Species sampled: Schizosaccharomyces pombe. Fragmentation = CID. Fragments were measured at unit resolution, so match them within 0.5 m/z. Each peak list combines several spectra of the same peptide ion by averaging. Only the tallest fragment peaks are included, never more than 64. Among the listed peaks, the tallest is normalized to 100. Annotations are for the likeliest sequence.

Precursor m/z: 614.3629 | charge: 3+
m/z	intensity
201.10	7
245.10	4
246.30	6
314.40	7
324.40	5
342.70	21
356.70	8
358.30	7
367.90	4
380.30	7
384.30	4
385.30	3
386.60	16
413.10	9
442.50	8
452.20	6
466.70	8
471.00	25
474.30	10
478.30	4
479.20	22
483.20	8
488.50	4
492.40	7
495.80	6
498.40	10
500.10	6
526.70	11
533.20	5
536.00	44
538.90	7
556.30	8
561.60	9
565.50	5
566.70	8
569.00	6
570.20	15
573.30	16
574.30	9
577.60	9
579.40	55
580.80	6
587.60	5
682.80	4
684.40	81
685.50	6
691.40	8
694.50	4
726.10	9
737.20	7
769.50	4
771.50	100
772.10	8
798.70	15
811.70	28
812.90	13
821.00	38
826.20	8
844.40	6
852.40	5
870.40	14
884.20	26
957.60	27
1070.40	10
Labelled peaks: 201.10 [b2], 246.30 [y2], 342.70 [y6++], 474.30 [y4], 479.20 [b10++], 536.00 [b11++], 556.30 [y10++ or b6-NH3], 573.30 [b6], 579.40 [b12++], 684.40 [y6], 685.50 [y6 iso1], 691.40 [y13++], 771.50 [y7], 798.70 [b16++], 821.00 [y16++], 844.40 [b9], 957.60 [b10]
Ranked matches: {"SITSAISALILSPLDIAR": "99%"}
Calculated monoisotopic mass: 1840.0670 Da
Matched intensity: 54%
Bonds covered: 9 of 17
From protein: Mitochondrial fusion and transport protein ugo1 (ugo1, Q9UTF8)
Location: 225-242
Taxon: Schizosaccharomyces pombe